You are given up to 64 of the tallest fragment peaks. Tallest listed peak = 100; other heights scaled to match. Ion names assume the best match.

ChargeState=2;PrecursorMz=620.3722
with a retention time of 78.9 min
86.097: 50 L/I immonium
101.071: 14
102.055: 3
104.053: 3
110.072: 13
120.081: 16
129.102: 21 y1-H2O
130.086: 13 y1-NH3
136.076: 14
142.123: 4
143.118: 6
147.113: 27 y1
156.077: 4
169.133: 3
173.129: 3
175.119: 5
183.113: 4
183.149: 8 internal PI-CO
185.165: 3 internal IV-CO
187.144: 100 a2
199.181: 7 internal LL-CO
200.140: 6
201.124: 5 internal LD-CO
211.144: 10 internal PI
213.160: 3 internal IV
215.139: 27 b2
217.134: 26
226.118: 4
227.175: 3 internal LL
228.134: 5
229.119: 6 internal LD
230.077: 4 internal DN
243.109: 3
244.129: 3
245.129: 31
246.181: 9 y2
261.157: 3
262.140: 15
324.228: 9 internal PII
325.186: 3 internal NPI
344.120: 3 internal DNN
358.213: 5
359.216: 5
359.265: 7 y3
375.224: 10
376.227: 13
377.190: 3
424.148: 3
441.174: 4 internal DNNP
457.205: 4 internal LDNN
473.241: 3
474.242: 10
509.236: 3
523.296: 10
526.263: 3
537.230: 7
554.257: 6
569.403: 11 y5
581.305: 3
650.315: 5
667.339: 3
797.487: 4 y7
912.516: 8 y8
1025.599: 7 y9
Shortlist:
1. TLLDNNPIIVK	99%
Modifications: none; Calculated mass: 1238.7234 Da; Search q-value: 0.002; Neutral mass: 1238.730 Da; Cleavage: one end was not made by the enzyme

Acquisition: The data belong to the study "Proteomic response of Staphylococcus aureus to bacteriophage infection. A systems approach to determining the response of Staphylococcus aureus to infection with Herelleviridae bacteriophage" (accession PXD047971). Source organism: Staphylococcus aureus. Proteins were cut into peptides with trypsin. The instrument was Q Exactive HF.